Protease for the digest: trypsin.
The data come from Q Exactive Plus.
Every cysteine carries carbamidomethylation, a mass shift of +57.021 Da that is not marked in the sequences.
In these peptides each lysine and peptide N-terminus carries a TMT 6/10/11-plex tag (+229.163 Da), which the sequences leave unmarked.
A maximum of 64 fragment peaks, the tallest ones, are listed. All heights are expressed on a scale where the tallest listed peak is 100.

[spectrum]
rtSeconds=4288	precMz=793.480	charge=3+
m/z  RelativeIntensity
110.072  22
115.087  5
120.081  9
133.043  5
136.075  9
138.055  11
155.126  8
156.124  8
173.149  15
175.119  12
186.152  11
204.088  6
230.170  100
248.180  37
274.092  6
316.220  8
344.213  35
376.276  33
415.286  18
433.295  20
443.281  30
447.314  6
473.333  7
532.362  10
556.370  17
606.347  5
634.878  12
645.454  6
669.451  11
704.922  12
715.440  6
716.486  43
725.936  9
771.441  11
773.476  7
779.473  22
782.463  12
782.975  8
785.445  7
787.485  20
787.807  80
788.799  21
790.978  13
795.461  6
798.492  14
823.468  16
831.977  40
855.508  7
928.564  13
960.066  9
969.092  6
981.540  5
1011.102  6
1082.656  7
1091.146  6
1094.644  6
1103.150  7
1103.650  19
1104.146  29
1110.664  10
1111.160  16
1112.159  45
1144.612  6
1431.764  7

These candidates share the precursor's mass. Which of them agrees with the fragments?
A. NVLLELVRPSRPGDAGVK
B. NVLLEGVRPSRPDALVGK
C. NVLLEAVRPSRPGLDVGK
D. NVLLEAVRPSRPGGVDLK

The answer is B. Matched b and y ion counts: 9 for A, 16 for B, 10 for C and 8 for D.

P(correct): 99%
Peak labels:
- 376.276: y1+
- 433.295: y2+
- 532.362: y3+
- 645.454: y4+
- 716.486: y5+
- 928.564: y7+
- 634.878: y10++
- 790.978: y13++
- 344.213: b1+
- 443.281: b2+
- 556.370: b3+
- 669.451: b4+
- 798.492: b5+
- 855.508: b6+
- 725.936: b11++
- 831.977: b13++
- 782.463: y13-NH3++
- 960.066: y16-NH3++
- 823.468: b13-NH3++
- 316.220: a1+
- 415.286: a2+
- 787.485: precursor-H2O+++
- 787.807: precursor-NH3+++
- 230.170: intact tag